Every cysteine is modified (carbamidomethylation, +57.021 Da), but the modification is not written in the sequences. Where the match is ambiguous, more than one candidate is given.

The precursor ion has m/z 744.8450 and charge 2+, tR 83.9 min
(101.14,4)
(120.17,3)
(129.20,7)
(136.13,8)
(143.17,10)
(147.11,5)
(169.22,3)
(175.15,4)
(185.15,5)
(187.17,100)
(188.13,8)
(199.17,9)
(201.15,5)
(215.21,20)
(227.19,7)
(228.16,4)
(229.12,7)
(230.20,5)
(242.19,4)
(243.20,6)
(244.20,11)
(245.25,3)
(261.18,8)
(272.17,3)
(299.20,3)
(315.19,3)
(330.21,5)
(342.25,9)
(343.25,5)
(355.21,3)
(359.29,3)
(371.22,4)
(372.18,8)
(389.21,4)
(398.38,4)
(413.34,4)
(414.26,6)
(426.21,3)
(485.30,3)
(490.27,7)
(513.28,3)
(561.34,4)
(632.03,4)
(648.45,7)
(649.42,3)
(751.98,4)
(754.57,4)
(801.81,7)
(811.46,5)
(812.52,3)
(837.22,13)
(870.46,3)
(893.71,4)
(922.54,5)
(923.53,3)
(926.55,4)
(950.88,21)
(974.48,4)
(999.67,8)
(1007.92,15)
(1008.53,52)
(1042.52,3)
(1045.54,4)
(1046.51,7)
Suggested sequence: KVGDDYYSATQNK
Match confidence: 90%
Calculated monoisotopic mass: 1487.6892 Da | Error: -9.3 ppm | Intensity explained: 19% | Cleavages seen: 8 of 12 | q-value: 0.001 | Residues whose order the peaks leave open: K1-D5
Peak identities:
* 147.11 = y1
* 261.18 = y2
* 389.21 = y3
* 490.27 = y4
* 561.34 = y5
* 648.45 = y6
* 811.46 = y7
* 974.48 = y8
* 999.67 = b9
* 129.20 = y1-H2O
* 243.20 = y2-H2O
* 244.20 = y2-NH3
* 371.22 = y3-H2O
* 101.14 = a1
* 136.13 = immonium Y
* 649.42 = y6 isotope
* 812.52 = y7 isotope

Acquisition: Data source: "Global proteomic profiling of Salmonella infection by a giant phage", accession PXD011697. The specimen is from Salmonella phage SPN3US. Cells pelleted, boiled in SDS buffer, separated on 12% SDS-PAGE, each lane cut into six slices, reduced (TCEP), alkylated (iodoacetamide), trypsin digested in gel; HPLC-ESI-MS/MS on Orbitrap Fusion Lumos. Recorded for this sample: material: cells; medium: M9CA medium with glucose. Proteins were cut into peptides with trypsin. These spectra were measured on Orbitrap Fusion Lumos. The fragment scans are low resolution (about ±0.5 m/z).